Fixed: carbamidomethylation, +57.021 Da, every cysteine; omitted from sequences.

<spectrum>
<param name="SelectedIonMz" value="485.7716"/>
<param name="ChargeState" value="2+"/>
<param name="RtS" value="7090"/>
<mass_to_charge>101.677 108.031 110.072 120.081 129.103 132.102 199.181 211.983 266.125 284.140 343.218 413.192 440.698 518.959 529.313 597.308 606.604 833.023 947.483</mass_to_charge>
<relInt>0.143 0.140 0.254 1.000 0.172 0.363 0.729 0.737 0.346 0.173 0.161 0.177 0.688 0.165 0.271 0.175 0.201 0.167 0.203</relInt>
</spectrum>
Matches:
#1 HQFLAEIL - 95%
PTMs: none
Precursor error: +0.3 ppm
Backbone bonds with an ion: 4 of 7
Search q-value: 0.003
Protein match: Disco-interacting protein 2 homolog B (DIP2B, Q9P265)
Protein's organism: Homo sapiens
Order not shown by the fragments: H1-Q2, L4-A5, E6-I7
Assigned peaks: 132.102 (y1 +L), 266.125 (b2 +HQ), 413.192 (b3 +F), 597.308 (b5 +LA), 110.072 (imm. H), 120.081 (imm. F)

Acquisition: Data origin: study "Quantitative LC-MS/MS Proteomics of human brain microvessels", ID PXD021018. In terms of species, the sample is from Homo sapiens. Recorded for this sample: material: brain microvessels; extract: tryptic peptides (FASP). The proteins had been digested by trypsin. MS/MS on Q Exactive HF, fragmentation by HCD.